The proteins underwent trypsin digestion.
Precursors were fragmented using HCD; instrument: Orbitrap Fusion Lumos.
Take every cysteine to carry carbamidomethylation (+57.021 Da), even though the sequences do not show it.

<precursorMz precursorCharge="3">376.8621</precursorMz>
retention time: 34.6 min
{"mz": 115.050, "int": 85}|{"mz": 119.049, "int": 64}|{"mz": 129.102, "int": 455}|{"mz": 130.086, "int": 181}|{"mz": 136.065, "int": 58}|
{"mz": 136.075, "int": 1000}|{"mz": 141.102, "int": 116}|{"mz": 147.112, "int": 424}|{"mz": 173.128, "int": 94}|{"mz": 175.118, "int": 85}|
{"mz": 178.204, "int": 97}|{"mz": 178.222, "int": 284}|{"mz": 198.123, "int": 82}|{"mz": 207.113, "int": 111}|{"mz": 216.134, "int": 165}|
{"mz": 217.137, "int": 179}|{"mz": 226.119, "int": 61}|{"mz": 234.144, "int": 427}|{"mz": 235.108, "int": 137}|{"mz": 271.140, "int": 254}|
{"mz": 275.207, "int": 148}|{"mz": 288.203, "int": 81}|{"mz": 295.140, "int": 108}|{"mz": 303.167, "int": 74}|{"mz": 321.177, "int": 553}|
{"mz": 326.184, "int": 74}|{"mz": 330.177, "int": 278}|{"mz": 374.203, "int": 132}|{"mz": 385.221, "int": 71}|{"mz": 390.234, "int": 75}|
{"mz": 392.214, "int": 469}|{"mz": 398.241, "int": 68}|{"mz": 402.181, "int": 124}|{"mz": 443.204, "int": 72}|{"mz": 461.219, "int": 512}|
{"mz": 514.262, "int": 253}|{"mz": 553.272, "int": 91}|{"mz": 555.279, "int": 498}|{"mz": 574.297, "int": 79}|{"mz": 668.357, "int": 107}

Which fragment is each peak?
136.075 Imm-Y | 321.177 y3 | 461.219 b3 | 555.279 y5 | 392.214 y4 | 129.102 y1-H2O | 234.144 y2 | 147.112 y1 | 330.177 b2 | 130.086 y1-NH3 | 216.134 y2-H2O | 235.108 int YA | 374.203 y4-H2O | 207.113 int YA-CO | 668.357 y6 | 574.297 b4 | 303.167 y3-H2O | 443.204 b3-H2O

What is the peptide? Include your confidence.
SK[+114.0429]MIYASSK - 99%

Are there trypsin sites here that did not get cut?
No.

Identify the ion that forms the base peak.
m/z 136.075 = Imm-Y; the immonium ion of tyrosine.

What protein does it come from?
Cofilin-1 (CFL1, P23528), residues 113 to 121 (not unique: other genes encoding it, 2).